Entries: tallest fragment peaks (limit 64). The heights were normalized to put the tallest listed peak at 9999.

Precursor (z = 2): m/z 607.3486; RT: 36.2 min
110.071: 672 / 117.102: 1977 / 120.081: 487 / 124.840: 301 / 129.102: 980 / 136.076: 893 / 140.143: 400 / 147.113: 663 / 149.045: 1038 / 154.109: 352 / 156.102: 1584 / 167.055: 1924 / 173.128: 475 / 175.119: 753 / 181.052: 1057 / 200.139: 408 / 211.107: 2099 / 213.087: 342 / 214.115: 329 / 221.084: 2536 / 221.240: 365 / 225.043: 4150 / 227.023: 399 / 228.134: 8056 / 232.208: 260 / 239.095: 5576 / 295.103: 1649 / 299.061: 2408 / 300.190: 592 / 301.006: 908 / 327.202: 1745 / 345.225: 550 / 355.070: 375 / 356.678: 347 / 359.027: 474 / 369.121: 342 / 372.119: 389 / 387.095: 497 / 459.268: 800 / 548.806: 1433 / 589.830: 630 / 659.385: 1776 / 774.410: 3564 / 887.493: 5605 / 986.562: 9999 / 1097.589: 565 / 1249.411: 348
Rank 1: VQVIDK(+72.02)NGIR 90%
Chemical formula: C52H92N16O17
Calculated monoisotopic mass: 1212.6826 Da
Intensity explained: 51%
Backbone bonds with an ion: 7 of 9
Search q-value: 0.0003
Observed mass: 1212.683 Da
Order not fixed by the main ion series: V1-Q2, G8-I9
Assigned peaks:
y1+ 175.119
a2+ 200.139
b2-NH3+ 211.107
b2+ 228.134
b3+ 327.202
y3+ 345.225
y4+ 459.268
y9-H2O++ 548.806
y5+ 659.385
y6+ 774.410
y7+ 887.493
y8+ 986.562
y9-NH3+ 1097.589

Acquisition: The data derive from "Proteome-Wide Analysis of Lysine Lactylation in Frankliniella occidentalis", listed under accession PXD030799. Source organism: Frankliniella sp. BIOUG14947-G11. Conditions of this sample: material: whole insect; extract: anti-lactyllysine immunoaffinity enrichment. For digestion, trypsin was used. Instrument used: Q Exactive HF. Fragmentation used: HCD.